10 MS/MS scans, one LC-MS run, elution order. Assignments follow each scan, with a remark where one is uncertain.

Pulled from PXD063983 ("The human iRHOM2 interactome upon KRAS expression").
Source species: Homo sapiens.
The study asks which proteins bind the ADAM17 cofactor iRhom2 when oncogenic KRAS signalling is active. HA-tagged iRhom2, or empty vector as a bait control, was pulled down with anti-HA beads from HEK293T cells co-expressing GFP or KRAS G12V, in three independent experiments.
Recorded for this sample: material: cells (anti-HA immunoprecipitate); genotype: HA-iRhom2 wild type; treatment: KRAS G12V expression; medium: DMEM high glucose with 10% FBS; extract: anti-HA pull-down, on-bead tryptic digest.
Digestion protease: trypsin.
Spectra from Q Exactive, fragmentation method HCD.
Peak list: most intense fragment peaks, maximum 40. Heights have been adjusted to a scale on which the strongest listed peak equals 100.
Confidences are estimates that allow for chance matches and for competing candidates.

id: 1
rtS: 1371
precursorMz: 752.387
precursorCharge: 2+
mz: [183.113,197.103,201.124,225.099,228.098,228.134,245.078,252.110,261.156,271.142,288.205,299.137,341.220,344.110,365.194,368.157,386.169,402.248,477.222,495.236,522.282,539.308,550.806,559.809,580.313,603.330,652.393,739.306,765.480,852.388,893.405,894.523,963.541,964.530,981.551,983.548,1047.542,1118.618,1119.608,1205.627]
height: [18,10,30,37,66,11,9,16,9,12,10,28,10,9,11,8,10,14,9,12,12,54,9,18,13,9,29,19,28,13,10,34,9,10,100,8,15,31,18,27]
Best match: (+26.02)-SGGASHSELIHNLR
P(correct): 90%
Close rivals: none in contention
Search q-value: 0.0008 | Protein: Protein-L-isoaspartate(D-aspartate) O-methyltransferase (PCMT1, P22061) | Residues whose order the peaks leave open: S1-G3, L13-R14
Matched peaks: 288.205: y2, 402.248: y3, 539.308: y4, 652.393: y5, 765.480: y6, 894.523: y7, 981.551: y8, 1118.618: y9, 559.809: y9++, 603.330: y10++, 228.098: b3, 299.137: b4, 386.169: b5, 739.306: b8, 852.388: b9, 522.282: y4-NH3, 963.541: y8-H2O, 964.530: y8-NH3, 550.806: y9-H2O++, 368.157: b5-H2O, 271.142: a4, 197.103: int SH-CO, 225.099: int SH, 228.134: int NL, 252.110: int HN, 365.194: int IHN

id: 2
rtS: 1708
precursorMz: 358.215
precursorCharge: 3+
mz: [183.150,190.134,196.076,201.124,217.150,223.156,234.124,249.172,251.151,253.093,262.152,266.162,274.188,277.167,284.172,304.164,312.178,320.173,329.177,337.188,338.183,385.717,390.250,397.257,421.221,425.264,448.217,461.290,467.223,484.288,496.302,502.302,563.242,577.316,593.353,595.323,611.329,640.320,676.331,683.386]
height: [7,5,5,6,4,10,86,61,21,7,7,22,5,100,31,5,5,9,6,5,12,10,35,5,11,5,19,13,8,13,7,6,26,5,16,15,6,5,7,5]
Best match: (+26.02)-IHLAQSLHK
P(correct): 80%
Close rivals: none in contention
Matched peaks: 284.172: y2, 397.257: y3, 484.288: y4, 683.386: y6, 277.167: b2, 390.250: b3, 461.290: b4, 266.162: y2-H2O, 595.323: y5-NH3, 249.172: a2, 201.124: int SL, 223.156: int HL-CO, 251.151: int HL, 320.173: int SLH-H2O, 338.183: int SLH

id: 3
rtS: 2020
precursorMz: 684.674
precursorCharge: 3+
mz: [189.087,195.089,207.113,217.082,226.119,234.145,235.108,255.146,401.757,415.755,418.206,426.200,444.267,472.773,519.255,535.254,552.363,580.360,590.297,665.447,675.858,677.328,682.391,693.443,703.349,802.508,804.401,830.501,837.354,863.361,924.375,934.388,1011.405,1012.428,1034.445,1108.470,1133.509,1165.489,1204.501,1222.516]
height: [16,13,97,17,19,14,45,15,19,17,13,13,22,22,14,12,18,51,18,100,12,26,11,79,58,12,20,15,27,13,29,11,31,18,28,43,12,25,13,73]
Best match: (+26.02)-RVLGQLHGGPSSC(+57.02)SATGADR
P(correct): 80%
Close rivals: none in contention
Matched peaks: 418.206: y4, 519.255: y5, 590.297: y6, 677.328: y7, 837.354: y8, 924.375: y9, 1011.405: y10, 1108.470: y11, 1165.489: y12, 1222.516: y13, 580.360: b5, 693.443: b6, 830.501: b7, 415.755: b7++, 444.267: b8++, 472.773: b9++, 1204.501: y13-H2O, 552.363: a5, 665.447: a6, 802.508: a7, 195.089: int HG

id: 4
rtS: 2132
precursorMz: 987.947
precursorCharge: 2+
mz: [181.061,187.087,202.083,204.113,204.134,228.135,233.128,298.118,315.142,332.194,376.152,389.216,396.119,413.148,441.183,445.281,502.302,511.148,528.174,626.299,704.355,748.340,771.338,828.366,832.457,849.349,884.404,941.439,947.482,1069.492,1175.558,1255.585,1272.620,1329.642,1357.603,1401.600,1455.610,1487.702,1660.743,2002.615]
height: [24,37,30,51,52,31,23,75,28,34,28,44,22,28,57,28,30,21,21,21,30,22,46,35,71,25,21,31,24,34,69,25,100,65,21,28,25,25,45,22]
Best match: no reliable match

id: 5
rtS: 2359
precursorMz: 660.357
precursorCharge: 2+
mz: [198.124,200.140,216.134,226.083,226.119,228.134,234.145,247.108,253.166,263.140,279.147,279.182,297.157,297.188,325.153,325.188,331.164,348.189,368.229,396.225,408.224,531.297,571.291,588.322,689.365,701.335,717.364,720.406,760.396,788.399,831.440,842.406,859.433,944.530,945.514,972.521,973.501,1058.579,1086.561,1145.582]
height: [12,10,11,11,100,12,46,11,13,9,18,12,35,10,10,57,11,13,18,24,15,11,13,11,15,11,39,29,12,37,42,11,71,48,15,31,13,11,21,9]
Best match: (+26.02)-LREYEAALNSK
P(correct): 80%
Close rivals: none in contention
Matched peaks: 234.145: y2, 348.189: y3, 588.322: b4, 717.364: b5, 788.399: b6, 859.433: b7, 972.521: b8, 1086.561: b9, 216.134: y2-H2O, 331.164: y3-NH3, 279.182: b2-NH3, 408.224: b3-NH3, 571.291: b4-NH3, 842.406: b7-NH3, 689.365: a5, 831.440: a7, 944.530: a8

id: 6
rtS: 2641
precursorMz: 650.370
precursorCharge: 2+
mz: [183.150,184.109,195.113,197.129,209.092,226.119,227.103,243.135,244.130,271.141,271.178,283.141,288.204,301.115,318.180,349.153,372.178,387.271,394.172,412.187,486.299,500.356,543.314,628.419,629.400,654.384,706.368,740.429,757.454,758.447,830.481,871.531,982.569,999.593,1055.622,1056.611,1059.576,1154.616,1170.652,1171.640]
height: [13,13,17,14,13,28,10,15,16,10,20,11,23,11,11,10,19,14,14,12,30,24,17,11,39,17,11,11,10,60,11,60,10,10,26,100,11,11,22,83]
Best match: KDGQIEQ(+0.98)LVLR
P(correct): 98%
Close rivals: none in contention
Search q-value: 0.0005 | Protein: Inactive rhomboid protein 2 (RHBDF2, Q6PJF5) | Residues whose order the peaks leave open: L10-R11
Matched peaks: 288.204: y2, 387.271: y3, 500.356: y4, 629.400: y5, 758.447: y6, 871.531: y7, 999.593: y8, 1056.611: y9, 1171.640: y10, 244.130: b2, 271.178: y2-NH3, 740.429: y6-H2O, 982.569: y8-NH3, 1154.616: y10-NH3, 226.119: b2-H2O, 227.103: b2-NH3, 283.141: b3-H2O, 412.187: b4-NH3, 243.135: int IE, 301.115: int DGQ, 372.178: int IEQ(+0.98)

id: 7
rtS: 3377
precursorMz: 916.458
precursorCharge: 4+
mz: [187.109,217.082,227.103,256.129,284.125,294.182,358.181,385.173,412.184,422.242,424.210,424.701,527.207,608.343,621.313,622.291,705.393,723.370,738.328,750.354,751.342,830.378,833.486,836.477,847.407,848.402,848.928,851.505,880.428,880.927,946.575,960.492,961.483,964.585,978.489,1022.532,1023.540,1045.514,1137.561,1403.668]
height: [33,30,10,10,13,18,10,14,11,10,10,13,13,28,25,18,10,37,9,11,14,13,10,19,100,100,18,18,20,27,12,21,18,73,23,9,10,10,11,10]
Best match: KPPNLSITIPPPEKETQ(+0.98)APGEQDSM(+15.99)LPEGFQNR
P(correct): 15%
Close rivals: KPPNLSITIPPPEKETQAPGEQ(+0.98)DSM(+15.99)LPEGFQNR (prob. 15%); KPPNLSITIPPPEKETQAPGEQDSM(+15.99)LPEGFQNR via the M+1 peak (prob. 15%); KPPNLSITIPPPEKETQ(+0.98)AP(+15.99)GEQDSMLPEGFQNR (prob. 5%)
Matched peaks for the leading candidate: 621.313: y5, 750.354: y6, 847.407: y7, 424.210: y7++, 960.492: y8, 851.505: b8, 964.585: b9, 830.378: y7-NH3, 833.486: b8-H2O, 946.575: b9-H2O, 284.125: int PGE, 358.181: int M(+15.99)LP, 412.184: int PGEQ, 422.242: int PPNL, 527.207: int PGEQD

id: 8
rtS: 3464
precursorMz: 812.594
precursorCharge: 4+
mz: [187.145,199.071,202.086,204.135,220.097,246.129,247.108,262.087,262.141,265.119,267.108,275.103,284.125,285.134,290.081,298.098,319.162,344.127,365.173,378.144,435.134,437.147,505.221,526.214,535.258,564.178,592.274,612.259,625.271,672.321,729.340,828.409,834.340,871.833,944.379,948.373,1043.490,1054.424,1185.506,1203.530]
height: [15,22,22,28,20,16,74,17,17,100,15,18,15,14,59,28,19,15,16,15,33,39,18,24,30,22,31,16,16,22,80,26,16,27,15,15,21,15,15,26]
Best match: EYC(+57.02)EFMHGYFHEEATLC(+57.02)SQVHC(+57.02)LDK(+57.02)
P(correct): 35%
Close rivals: none in contention
Matched peaks: 204.135: y1, 319.162: y2, 592.274: y4, 729.340: y5, 365.173: y5++, 828.409: y6, 1043.490: y8, 1203.530: y9, 1185.506: y9-H2O, 275.103: b2-H2O, 435.134: b3-H2O, 564.178: b4-H2O, 265.119: a2, 262.087: int C(+57.02)E-CO, 267.108: int HE, 285.134: int FH, 290.081: int C(+57.02)E, 298.098: int HC(+57.02), 437.147: int C(+57.02)EF, 505.221: int HGYF

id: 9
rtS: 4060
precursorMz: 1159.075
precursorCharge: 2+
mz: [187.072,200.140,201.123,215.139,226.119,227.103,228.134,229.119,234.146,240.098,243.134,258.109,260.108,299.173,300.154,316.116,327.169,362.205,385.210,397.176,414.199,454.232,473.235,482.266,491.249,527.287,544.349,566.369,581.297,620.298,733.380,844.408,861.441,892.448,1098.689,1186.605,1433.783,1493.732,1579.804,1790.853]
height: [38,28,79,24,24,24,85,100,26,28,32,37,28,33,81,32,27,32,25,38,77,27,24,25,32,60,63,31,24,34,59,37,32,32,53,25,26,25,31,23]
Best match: DALNLAQMQEQTLQLEQ(+0.98)QSK
P(correct): 95%
Close rivals: none in contention
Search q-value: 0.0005 | Residues whose order the peaks leave open: D1-A2, A6-L13, S19-K20
Matched peaks: 234.146: y2, 362.205: y3, 491.249: y4, 620.298: y5, 733.380: y6, 861.441: y7, 1790.853: y15, 187.072: b2, 300.154: b3, 414.199: b4, 527.287: b5, 473.235: y4-H2O, 844.408: y7-NH3, 1186.605: y10-NH3, 397.176: b4-NH3, 581.297: b6-NH3, 200.140: int LN-CO, 215.139: int TL, 228.134: int LN, 240.098: int QE-H2O, 243.134: int LE, 258.109: int QE, 260.108: int QM, 299.173: int ALN

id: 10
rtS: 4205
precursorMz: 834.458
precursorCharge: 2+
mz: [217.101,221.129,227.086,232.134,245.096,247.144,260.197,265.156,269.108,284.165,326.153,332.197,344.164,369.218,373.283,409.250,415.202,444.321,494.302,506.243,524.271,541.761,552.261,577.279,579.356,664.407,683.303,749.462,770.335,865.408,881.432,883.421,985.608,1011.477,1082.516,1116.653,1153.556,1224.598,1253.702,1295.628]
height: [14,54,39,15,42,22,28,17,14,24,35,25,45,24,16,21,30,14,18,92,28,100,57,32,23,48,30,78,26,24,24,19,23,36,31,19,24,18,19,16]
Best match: (+26.02)-MSVAHMSLQAAAALLK
P(correct): 85%
Close rivals: none in contention
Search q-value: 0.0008 | Protein: Inactive rhomboid protein 2 (RHBDF2, Q6PJF5) | Residues whose order the peaks leave open: M1-S2, L15-K16
Matched peaks: 260.197: y2, 373.283: y3, 444.321: y4, 985.608: y10, 1116.653: y11, 1253.702: y12, 245.096: b2, 344.164: b3, 415.202: b4, 552.261: b5, 683.303: b6, 770.335: b7, 883.421: b8, 1011.477: b9, 506.243: b9++, 1082.516: b10, 541.761: b10++, 1153.556: b11, 577.279: b11++, 1224.598: b12, 1295.628: b13, 227.086: b2-H2O, 326.153: b3-H2O, 865.408: b8-H2O, 217.101: a2, 524.271: a5, 269.108: int HM